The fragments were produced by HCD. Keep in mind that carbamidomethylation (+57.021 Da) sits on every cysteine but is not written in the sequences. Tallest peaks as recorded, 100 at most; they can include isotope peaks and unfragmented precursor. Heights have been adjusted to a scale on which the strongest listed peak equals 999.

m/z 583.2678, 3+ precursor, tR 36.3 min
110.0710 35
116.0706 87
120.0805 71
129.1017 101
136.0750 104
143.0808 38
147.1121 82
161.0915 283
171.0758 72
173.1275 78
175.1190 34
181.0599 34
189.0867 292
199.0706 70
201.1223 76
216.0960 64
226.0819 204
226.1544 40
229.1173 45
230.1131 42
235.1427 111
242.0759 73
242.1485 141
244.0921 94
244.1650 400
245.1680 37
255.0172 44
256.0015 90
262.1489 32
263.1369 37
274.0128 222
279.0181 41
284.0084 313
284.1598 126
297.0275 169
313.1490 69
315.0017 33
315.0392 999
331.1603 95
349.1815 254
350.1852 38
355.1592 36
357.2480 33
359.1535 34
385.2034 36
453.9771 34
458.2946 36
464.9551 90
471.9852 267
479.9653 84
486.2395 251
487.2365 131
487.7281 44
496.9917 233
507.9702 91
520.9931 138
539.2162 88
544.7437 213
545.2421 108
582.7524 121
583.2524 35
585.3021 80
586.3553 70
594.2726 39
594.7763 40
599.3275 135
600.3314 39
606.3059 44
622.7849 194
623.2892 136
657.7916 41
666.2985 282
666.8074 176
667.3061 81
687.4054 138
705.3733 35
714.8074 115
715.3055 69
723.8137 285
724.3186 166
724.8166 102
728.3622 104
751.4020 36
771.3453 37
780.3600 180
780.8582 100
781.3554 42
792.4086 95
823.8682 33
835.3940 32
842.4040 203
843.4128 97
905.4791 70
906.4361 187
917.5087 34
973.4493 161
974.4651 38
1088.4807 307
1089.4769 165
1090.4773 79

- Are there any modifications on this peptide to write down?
  The answer is no.

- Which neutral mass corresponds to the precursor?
  1746.782 Da, obtained as 3 × (m/z − 1.00728).

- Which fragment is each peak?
  175.12 -> y1 +R | 262.15 -> y2 +S | 349.18 -> y3 +S | 486.24 -> y4 +H | 599.33 -> y5 +L | 728.36 -> y6 +E | 842.40 -> y7 +N | 973.45 -> y8 +M | 487.24 -> y8^2 | 1088.48 -> y9 +D | 544.74 -> y9^2 | 594.27 -> y10^2 +V | 622.78 -> y11^2 +G | 666.30 -> y12^2 +S | 723.81 -> y13^2 +D | 780.36 -> y14^2 +L | 823.87 -> y15^2 +S | 189.09 -> b2 +TS | 657.79 -> y12-17^2 | 714.81 -> y13-18^2 | 771.35 -> y14-18^2 | 171.08 -> b2-18 | 284.16 -> b3-18 | 161.09 -> a2 | 359.15 -> internal DSGV | 110.07 -> Imm-H | 350.19 -> y3+i | 545.24 -> y9^2+i | 594.78 -> y10^2+i | 600.33 -> y5+i | 623.29 -> y11^2+i | 715.31 -> y13-18^2+i | 724.32 -> y13^2+i | 724.82 -> y13^2+2i | 780.86 -> y14^2+i | 781.36 -> y14^2+2i | 843.41 -> y7+i | 1089.48 -> y9+i | 1090.48 -> y9+2i

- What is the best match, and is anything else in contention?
  TSLDSGVDMNELHSSR
Confidence in the match: 99%

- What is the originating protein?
  Protein FAM171B (FAM171B, Q6P995), residues 703 to 718.